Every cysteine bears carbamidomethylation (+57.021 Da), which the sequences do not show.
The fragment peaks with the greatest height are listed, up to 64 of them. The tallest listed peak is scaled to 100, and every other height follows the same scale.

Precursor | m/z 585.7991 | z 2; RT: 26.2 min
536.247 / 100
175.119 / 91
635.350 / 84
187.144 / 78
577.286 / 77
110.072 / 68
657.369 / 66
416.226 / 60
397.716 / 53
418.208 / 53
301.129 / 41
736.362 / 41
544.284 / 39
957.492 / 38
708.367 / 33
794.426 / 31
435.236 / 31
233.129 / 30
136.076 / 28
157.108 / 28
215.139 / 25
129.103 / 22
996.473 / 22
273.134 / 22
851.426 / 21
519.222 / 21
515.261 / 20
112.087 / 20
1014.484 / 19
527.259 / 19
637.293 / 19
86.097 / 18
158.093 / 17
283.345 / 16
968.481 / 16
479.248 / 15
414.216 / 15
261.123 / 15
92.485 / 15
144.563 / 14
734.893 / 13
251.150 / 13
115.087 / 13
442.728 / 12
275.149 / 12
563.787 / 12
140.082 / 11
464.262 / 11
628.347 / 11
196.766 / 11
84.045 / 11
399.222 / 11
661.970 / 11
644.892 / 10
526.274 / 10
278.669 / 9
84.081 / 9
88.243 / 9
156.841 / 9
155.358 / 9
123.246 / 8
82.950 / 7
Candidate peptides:
1. RYTDTVPYR [0.99]
Molecular formula: C52H79N15O16; Monoisotopic mass: 1169.5829 Da; Mass error: +0.6 ppm; Share of listed intensity explained: 43%; From protein: 7-dehydrocholesterol reductase (dhcr7, A0A8C4EA42); Location: 463-471; Organism: Dicentrarchus labrax; Precursor neutral mass: 1169.584 Da; Stretches of unproven order: T3-D4, P7-Y8
Matched peaks: 112.09 imm R-NH3; 136.08 imm Y; 157.11 y(1)-H2O; 158.09 y(1)-NH3; 175.12 y(1); 418.21 y(3)-NH3; 435.24 y(3); 519.22 b(4)-NH3; 536.25 b(4); 577.29 precursor-NH3++; 635.35 y(5); 637.29 b(5); 708.37 a(6); 736.36 b(6); 851.43 y(7); 968.48 a(8); 996.47 b(8); 1014.48 y(8)
Looks chimeric with: TIYHLQPSGR (2+, m/z 586.31): 215.14 b(2); 416.23 y(4); 515.26 b(4); 544.28 y(5); 628.35 b(5); 657.37 y(6); 794.43 y(7); 957.49 y(8)

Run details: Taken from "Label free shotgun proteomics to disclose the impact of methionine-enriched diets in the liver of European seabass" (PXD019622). Taxon: Dicentrarchus labrax. The sample: material: liver; time: 85 days of feeding. Enzyme: trypsin. The mass spectrometer used for acquisition was Q Exactive.